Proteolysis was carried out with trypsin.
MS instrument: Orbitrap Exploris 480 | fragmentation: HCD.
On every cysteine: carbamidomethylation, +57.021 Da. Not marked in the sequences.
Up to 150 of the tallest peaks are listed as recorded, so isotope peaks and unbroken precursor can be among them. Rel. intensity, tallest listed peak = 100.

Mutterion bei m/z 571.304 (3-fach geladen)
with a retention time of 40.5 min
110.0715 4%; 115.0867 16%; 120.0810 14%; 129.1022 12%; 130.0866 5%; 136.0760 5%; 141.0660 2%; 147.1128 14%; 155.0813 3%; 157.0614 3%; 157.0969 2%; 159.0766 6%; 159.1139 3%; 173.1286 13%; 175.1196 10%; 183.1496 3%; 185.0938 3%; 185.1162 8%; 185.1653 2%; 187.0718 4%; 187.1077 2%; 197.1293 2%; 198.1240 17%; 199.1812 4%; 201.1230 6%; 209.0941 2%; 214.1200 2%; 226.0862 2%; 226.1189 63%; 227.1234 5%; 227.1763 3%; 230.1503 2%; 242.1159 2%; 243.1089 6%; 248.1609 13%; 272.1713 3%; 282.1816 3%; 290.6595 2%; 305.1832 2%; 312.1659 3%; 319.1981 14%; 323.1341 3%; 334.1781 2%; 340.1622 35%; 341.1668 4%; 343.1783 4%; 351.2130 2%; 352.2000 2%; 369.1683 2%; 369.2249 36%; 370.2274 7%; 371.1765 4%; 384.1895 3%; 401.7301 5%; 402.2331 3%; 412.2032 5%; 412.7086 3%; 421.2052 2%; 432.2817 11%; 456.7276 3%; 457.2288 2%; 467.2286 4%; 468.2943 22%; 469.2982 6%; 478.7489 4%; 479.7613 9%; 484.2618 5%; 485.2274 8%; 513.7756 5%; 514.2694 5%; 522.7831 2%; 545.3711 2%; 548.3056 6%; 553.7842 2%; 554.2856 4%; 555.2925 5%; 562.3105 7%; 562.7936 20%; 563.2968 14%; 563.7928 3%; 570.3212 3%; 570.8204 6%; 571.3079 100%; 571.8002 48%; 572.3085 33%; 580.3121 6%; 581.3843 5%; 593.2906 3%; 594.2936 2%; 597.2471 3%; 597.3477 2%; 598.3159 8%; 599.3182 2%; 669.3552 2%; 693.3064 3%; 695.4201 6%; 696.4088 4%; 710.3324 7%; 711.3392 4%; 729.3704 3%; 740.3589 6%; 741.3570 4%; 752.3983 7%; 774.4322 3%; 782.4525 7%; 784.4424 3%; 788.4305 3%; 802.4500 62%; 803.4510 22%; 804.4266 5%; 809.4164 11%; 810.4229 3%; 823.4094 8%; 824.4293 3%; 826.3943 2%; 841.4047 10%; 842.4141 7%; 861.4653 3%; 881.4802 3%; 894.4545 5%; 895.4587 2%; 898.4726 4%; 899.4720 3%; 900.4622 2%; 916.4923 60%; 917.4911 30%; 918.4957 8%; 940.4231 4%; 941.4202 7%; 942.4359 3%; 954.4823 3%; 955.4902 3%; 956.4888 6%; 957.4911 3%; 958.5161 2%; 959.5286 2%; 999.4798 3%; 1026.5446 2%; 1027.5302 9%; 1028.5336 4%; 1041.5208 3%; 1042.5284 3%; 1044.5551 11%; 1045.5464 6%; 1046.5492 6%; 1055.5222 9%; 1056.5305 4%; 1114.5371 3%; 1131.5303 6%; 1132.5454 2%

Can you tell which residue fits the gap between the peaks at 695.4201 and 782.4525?
A gap of 87.0324 fits serine (S), residue mass 87.0320.

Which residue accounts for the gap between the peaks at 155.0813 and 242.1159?
The observed gap, 87.0346, agrees with the residue mass of serine (S), 87.0320.

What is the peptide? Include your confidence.
PGSAATISSSASNIVPPR (99%)

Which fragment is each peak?
155.0813,b2
175.1196,y1
185.1162,y3^2+
214.1200,a3
242.1159,b3
272.1713,y2
351.2130,y3-H2O
352.2000,y3-NH3
369.2249,y3
370.2274,y3 iso1
384.1895,b5
467.2286,b6-H2O
468.2943,y4
469.2982,y4 iso1
570.3212,a7
571.3079,prec^3+
580.3121,b7-H2O
581.3843,y5
598.3159,b7
599.3182,b7 iso1
695.4201,y6
782.4525,y7
841.4047,b10-H2O
842.4141,b10-H2O iso1
999.4798,b12-H2O
1131.5303,b13

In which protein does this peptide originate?
Signal recognition particle subunit SRP72 (Srp72, F8VQC1), residues 628 to 645.

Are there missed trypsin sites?
Zero missed sites.

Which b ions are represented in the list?
b2, b3, b5, b7 and b13.